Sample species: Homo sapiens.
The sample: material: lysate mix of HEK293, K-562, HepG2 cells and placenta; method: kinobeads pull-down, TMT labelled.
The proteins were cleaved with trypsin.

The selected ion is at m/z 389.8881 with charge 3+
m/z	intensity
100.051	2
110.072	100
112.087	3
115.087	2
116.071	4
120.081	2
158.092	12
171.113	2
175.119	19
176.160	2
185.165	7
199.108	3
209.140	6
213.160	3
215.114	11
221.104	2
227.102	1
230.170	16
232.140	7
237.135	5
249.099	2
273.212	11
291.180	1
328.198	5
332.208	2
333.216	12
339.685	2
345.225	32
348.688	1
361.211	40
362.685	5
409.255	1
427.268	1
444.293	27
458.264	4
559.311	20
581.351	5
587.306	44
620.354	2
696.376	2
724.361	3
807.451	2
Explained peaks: 110.072 is immonium H; 112.087 is immonium R-NH3; 158.092 is y_1-NH3; 171.113 is LG internal; 175.119 is y_1; 185.165 is VL-CO internal; 199.108 is PE-CO internal; 209.140 is HV-CO internal; 213.160 is VL internal; 215.114 is y_2-NH3; 227.102 is PE internal; 230.170 is whole tag; 232.140 is y_2; 237.135 is HV internal; 291.180 is y_5(2+); 328.198 is y_3-NH3; 333.216 is a_1; 345.225 is y_3; 361.211 is b_1; 362.685 is b_4(2+); 427.268 is y_4-NH3; 444.293 is y_4; 458.264 is b_2; 559.311 is a_3; 581.351 is y_5; 587.306 is b_3; 724.361 is b_4; 807.451 is y_7
Sequences that fit:
1) [+229.1629]-MPEHVLGR (0.99)
Mods: a TMT 6/10/11-plex tag on the N-terminus | Molecular formula: C48[13C]4H87N14[15N]O13S | Calculated monoisotopic mass: 1166.6433 Da | Mass error: -0.7 ppm | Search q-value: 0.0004 | Protein's organism: Homo sapiens | Order not fixed by the main ion series: none